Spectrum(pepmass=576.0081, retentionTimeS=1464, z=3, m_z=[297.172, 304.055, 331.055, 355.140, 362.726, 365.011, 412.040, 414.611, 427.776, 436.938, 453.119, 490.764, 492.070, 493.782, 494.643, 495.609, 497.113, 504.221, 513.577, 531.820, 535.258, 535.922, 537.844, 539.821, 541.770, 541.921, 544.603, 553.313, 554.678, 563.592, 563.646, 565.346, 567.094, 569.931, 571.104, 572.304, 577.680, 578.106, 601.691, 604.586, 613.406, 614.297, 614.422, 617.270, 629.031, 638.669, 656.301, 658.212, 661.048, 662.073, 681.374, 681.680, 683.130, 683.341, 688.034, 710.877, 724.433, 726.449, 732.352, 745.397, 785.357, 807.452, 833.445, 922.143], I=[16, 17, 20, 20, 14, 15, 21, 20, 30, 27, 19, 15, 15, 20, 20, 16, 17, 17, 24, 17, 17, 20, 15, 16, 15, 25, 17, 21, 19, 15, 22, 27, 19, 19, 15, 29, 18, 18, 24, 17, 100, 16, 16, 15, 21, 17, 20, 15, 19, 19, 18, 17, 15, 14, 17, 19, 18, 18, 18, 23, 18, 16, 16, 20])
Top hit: M(+15.99)KLQNLQLQPGKAKL, probability 60%
Precursor neutral mass: 1725.002 Da
Assignments: 613.406 is y6, 427.776 is y8 2+, 554.678 is p-CH4SO 3+, 724.433 is y7-NH3, 614.297 is b5-NH3, 362.726 is y7-NH3 2+

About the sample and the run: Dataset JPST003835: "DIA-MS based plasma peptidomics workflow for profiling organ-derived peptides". Sample source (organism): Mus musculus. No protease step here; the peptides were measured undigested. Data were collected on timsTOF HT.